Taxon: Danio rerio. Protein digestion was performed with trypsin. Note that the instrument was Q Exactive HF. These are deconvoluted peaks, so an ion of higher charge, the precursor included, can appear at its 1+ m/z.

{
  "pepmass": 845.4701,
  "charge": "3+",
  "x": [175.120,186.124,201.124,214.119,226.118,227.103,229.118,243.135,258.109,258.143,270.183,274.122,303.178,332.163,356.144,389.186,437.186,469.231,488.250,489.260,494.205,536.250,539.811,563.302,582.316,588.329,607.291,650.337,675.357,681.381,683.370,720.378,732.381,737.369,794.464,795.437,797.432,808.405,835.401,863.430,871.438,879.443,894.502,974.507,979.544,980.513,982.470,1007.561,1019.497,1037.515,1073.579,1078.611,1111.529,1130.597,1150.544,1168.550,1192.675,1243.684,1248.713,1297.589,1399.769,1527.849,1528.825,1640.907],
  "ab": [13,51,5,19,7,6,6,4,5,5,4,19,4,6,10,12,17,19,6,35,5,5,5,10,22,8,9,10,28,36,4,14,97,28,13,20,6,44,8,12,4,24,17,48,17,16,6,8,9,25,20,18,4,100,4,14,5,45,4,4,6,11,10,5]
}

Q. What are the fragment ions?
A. 175.120 -> y1 +R; 303.178 -> y2 +Q; 489.260 -> y3 +W; 588.329 -> y4 +V; 675.357 -> y5 +S; 732.381 -> y6 +G; 974.507 -> y8 +EL; 1073.579 -> y9 +V; 1130.597 -> y10 +G; 1243.684 -> y11 +I; 1399.769 -> y13 +GV; 1527.849 -> y15 +GA; 1640.907 -> y16 +I; 214.119 -> b2 +NV; 795.437 -> b7; 894.502 -> b8 +V; 1192.675 -> b12; 186.124 -> a2; 201.124 -> VE-CO internal; 227.103 -> PE internal; 229.118 -> VE internal; 243.135 -> EL internal; 270.183 -> VIG internal; 356.144 -> PEE internal; 469.231 -> PEEL internal; 582.316 -> PEELI internal; 681.381 -> PEELIV internal

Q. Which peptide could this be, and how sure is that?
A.
#1 NVPEELIVIGAGVIGVELGSVWQR	0.99

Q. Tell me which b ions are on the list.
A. b2, b7, b8 and b12.

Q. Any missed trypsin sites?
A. None.

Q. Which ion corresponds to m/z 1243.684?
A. Ion y11 is the peak at m/z 1243.684: the last 11 residues (IGVELGSVWQR), charge 1+.